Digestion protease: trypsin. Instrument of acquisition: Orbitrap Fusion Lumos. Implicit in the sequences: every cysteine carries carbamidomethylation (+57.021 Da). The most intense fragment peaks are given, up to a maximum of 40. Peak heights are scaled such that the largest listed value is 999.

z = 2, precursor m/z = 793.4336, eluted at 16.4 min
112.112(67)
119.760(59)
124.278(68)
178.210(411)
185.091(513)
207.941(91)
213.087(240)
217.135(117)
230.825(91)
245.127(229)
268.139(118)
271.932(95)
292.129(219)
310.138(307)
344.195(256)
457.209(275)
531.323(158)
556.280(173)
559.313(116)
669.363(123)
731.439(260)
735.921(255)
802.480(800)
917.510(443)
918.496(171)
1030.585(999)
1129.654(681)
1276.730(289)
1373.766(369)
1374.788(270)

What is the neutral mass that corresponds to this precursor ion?
Take the m/z, subtract 1.00728, multiply what remains by 2, and you get 1584.853 Da.

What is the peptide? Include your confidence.
1. DPPFVLDASLGVISR | confident

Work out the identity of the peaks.
531.323 (y5) | 731.439 (y7) | 802.480 (y8) | 917.510 (y9) | 1030.585 (y10) | 1129.654 (y11) | 1276.730 (y12) | 1373.766 (y13) | 735.921 (y14^2) | 213.087 (b2) | 310.138 (b3) | 457.209 (b4) | 556.280 (b5) | 669.363 (b6) | 245.127 (y2-NH3) | 292.129 (b3-H2O) | 185.091 (a2) | 344.195 (internal PFV)